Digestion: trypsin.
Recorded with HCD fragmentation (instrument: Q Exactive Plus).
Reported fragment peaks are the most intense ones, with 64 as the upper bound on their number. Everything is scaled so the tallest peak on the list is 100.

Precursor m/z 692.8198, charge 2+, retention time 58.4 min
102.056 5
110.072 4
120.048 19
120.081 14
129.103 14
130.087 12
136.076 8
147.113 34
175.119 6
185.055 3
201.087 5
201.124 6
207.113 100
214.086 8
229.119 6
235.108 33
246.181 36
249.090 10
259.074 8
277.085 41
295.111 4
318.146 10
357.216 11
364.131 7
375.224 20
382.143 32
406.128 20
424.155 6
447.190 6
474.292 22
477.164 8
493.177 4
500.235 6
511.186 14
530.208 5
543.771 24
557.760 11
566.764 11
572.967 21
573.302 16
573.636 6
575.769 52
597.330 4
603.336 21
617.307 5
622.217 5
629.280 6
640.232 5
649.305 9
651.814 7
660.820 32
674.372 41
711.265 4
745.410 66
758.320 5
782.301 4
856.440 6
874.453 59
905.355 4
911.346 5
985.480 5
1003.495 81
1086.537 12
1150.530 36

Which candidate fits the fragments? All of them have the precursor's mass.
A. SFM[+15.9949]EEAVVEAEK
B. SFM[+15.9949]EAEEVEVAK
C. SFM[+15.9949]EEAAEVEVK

Candidate C: SFM[+15.9949]EEAAEVEVK. Series b and y, matched ions: 13 for A, 11 for B and 19 for C.

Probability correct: 99%
Interpreted peaks: 102.06: immonium E, 120.08: immonium F, 129.10: y1-H2O, 130.09: y1-NH3, 147.11: y1, 201.09: int(EA), 201.12: int(EV-CO), 207.11: a2, 229.12: int(EV), 235.11: b2, 246.18: y2, 249.09: int(M[+15.9949]E-CO), 259.07: int(M[+15.9949]E-H2O), 277.09: int(M[+15.9949]E), 295.11: int(FM[+15.9949]), 318.15: b3-CH4SO, 357.22: y3-H2O, 364.13: b3-H2O, 375.22: y3, 382.14: b3, 406.13: int(M[+15.9949]EE), 424.16: int(FM[+15.9949]E), 447.19: b4-CH4SO, 474.29: y4, 477.16: int(M[+15.9949]EEA), 493.18: b4-H2O, 511.19: b4, 543.77: y10-CH4SO²⁺, 566.76: y10-H2O²⁺, 575.77: y10²⁺, 603.34: y5, 617.31: y11-CH4SO²⁺, 622.22: b5-H2O, 640.23: b5, 649.31: y11²⁺, 660.82: prec-CH4SO²⁺, 674.37: y6, 711.27: b6, 745.41: y7, 782.30: b7, 856.44: y8-H2O, 874.45: y8, 911.35: b8, 985.48: y9-H2O, 1003.50: y9, 1086.54: y10-CH4SO, 1150.53: y10